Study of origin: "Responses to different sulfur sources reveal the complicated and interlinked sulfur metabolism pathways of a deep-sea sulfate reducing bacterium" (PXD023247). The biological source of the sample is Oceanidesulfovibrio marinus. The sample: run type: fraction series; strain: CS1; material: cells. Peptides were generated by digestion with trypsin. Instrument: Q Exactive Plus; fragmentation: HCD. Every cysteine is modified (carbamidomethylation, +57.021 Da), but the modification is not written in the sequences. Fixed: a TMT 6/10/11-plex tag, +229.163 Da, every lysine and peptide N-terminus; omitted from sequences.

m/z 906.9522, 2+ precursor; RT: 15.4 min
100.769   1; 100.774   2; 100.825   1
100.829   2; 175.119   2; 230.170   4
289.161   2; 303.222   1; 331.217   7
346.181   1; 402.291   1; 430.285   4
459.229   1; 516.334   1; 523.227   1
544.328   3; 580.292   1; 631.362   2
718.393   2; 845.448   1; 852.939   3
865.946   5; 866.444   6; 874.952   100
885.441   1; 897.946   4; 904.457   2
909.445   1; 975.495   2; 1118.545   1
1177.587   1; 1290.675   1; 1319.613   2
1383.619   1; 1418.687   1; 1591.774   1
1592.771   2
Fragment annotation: 175.119 y1 +R, 289.161 y3 +GG, 523.227 y5 +SM(+15.99), 909.445 y9, 1383.619 y14, 331.217 b1 +T, 430.285 b2 +V, 544.328 b3 +N, 631.362 b4 +S, 718.393 b5 +S, 904.457 b7 +GE, 975.495 b8 +A, 1177.587 b10 +TT, 1290.675 b11 +I, 459.229 y5-CH4SO, 845.448 y9-CH4SO, 1118.545 y12-CH4SO, 1319.613 y14-CH4SO, 1418.687 y15-CH4SO, 303.222 a1, 402.291 a2, 516.334 a3, 874.952 precursor-CH4SO++, 897.946 precursor-H2O++, 230.170 tag ion
Call: TVNSSGEATTISM(+15.99)GGR, 0.99
Modified residues: oxidation on M13
Formula: C69[13C]4H126N21[15N]O29S
Mass error: +0.7 ppm
Matched intensity: 85%
Bond coverage: 11 of 15
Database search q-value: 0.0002
Observed mass: 1811.890 Da
Residues whose order the peaks leave open: G6-E7, S12-M13